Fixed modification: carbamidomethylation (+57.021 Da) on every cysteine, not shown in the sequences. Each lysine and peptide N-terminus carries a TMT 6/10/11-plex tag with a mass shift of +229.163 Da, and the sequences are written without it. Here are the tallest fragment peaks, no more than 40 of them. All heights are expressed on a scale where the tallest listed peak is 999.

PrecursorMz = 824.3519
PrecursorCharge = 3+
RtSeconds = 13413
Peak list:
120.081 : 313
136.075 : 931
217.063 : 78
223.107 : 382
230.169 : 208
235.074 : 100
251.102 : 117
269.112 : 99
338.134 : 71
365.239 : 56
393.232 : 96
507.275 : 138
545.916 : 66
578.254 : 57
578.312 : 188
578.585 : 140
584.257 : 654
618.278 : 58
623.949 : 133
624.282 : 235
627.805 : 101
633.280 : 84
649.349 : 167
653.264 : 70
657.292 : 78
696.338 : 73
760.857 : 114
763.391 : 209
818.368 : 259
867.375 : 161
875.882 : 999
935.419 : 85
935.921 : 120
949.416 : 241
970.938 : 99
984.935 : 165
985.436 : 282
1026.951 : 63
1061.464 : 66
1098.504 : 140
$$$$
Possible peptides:
* YNAANYGDRHEDDFAM(ox)SYS: secure
Chemical formula: C103[13C]4H148N27[15N]O38S | Monoisotopic mass: 2470.0335 Da | Precursor error: +0.2 ppm | Bonds covered: 14 of 18 | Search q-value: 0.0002 | From protein: Uncharacterized protein (CHLRE_04g215250v5, A0A2K3DTS5) | Species: Chlamydomonas reinhardtii | Measured neutral mass: 2470.034 Da
Fragment ions: 875.882 b13^2+ | 136.075 imm Y | 120.081 imm F | 985.436 b15^2+ iso1 | 818.368 b12^2+ | 949.416 b14^2+ | 763.391 b5 | 230.169 intact tag | 578.312 b3 | 649.349 b4 | 984.935 b15^2+ | 867.375 b13-NH3^2+ | 1098.504 b8 | 507.275 b2 | 251.102 y2-H2O | 760.857 b11^2+ | 627.805 b9^2+ | 235.074 int M(ox)S | 269.112 y2 | 393.232 b1 | 217.063 int M(ox)S-H2O | 696.338 b10^2+ | 338.134 y3-H2O | 365.239 a1

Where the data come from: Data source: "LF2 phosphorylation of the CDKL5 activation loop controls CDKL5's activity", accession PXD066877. The origin of the sample is Chlamydomonas reinhardtii. The sample: method: TMT 6-plex, Q Exactive Plus. The proteins had been digested by trypsin. These are HCD spectra.